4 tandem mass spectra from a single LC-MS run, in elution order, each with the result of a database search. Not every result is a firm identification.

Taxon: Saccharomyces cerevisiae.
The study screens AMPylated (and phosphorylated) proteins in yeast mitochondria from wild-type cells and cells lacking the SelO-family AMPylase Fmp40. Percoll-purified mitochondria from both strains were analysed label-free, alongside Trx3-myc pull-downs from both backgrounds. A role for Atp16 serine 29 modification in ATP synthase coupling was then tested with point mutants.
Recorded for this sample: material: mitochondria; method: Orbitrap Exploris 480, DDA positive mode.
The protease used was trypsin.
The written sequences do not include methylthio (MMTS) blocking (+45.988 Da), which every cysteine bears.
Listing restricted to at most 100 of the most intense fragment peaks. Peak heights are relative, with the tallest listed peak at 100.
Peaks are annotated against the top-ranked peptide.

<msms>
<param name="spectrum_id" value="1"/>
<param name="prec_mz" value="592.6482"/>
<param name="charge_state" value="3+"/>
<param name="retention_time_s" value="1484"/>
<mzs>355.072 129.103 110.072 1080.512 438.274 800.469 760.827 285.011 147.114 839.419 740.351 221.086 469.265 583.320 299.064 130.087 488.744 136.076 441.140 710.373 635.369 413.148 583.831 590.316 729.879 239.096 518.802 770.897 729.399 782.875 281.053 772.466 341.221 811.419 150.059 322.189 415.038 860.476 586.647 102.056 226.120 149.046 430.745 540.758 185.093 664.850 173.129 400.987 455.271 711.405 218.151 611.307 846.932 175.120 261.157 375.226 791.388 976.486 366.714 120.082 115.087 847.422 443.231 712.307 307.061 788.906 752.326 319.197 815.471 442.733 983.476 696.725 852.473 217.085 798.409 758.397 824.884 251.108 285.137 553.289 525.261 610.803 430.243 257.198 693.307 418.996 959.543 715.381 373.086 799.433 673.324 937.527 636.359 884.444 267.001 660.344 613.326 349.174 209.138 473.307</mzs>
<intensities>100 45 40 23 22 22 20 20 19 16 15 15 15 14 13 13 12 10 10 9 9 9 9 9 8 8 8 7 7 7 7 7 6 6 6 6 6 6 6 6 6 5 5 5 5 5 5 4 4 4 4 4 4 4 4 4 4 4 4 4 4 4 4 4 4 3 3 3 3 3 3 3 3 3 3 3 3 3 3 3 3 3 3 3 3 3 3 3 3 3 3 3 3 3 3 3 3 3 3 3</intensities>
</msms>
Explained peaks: no ion series assigned
Proposed peptide: unidentified

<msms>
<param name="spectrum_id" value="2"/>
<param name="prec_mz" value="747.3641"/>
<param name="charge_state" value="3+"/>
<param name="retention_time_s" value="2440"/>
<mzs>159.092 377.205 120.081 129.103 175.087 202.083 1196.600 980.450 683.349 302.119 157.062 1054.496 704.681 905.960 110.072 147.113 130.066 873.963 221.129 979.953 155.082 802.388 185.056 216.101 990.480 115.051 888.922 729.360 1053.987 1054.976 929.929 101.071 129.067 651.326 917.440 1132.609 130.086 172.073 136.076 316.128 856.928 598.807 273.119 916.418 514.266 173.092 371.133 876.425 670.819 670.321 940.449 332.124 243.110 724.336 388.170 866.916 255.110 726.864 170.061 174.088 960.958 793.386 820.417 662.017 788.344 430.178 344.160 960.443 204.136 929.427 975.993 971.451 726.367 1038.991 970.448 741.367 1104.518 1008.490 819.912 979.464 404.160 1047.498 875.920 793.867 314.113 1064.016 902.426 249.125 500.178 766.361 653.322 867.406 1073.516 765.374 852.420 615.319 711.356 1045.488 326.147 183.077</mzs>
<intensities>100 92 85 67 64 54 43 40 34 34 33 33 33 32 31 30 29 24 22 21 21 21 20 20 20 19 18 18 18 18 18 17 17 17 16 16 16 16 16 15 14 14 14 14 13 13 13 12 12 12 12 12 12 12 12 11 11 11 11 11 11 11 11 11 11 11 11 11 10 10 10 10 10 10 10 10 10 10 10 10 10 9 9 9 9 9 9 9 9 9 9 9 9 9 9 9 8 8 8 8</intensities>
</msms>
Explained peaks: no ion series assigned
Proposed peptide: unknown

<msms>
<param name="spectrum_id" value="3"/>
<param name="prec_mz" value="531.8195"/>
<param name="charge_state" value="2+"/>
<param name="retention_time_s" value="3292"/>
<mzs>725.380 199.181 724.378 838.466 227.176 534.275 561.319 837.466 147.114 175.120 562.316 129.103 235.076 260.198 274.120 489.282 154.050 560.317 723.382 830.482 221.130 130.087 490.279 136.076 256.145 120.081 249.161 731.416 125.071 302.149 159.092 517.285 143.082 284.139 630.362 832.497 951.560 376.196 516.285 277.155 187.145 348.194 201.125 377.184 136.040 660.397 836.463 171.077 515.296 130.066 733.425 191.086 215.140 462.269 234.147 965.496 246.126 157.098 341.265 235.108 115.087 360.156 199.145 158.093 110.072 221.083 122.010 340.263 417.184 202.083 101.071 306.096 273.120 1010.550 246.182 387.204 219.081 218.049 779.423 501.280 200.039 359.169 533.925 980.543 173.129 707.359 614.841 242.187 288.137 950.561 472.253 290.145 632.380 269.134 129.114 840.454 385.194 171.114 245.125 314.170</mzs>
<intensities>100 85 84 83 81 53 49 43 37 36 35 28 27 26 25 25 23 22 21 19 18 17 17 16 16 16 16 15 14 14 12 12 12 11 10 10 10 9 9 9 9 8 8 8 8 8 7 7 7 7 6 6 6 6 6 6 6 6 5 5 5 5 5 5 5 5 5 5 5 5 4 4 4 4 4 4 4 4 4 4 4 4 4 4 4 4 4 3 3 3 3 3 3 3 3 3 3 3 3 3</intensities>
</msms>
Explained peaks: no ion series assigned
Proposed peptide: not identified

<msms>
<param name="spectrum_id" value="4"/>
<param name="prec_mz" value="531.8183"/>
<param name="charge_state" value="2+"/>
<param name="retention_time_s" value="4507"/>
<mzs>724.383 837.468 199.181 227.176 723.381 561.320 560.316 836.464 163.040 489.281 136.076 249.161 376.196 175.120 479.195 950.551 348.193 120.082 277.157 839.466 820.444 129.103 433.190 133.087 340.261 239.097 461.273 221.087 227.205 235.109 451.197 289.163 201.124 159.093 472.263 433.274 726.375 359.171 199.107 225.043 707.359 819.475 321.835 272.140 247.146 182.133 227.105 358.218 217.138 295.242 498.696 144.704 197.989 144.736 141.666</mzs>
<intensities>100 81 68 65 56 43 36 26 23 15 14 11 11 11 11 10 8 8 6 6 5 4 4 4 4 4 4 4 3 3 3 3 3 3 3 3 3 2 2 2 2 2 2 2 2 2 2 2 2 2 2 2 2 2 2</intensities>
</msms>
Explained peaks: no ion series assigned
Proposed peptide: unassigned